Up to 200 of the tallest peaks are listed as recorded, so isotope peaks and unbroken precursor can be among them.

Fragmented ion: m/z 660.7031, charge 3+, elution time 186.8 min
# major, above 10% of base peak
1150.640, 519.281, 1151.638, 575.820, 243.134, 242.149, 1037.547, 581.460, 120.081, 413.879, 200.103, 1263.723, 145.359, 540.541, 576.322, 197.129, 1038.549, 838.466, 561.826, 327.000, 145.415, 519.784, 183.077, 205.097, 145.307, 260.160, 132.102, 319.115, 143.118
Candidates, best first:
#1 FGAQLAHIQALISGIEAQL - 90%
Mods: none
Monoisotopic mass: 1979.0840 Da
Specificity: one end was not made by the enzyme
What each peak is:
  120.081 immonium F
  132.102 y1
  200.103 AQ internal
  205.097 b2
  242.149 y2-H2O
  243.134 y2-NH3
  260.160 y2
  519.281 b10 2+
  519.784 b10 2+ isotope
  575.820 b11 2+
  576.322 b11 2+ isotope
  838.466 b8
  1037.547 b10
  1038.549 b10 isotope
  1150.640 b11
  1151.638 b11 isotope
  1263.723 b12

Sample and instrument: Sampled organism(s): Homo sapiens. Recorded for this sample: strain: Caco2; material: cell lysate immunoprecipitate; genotype: RAB11 knockdown; treatment: anti-KIF11 immunoprecipitation. Peptides were generated by digestion with trypsin. Recorded with HCD fragmentation (instrument: Q Exactive HF).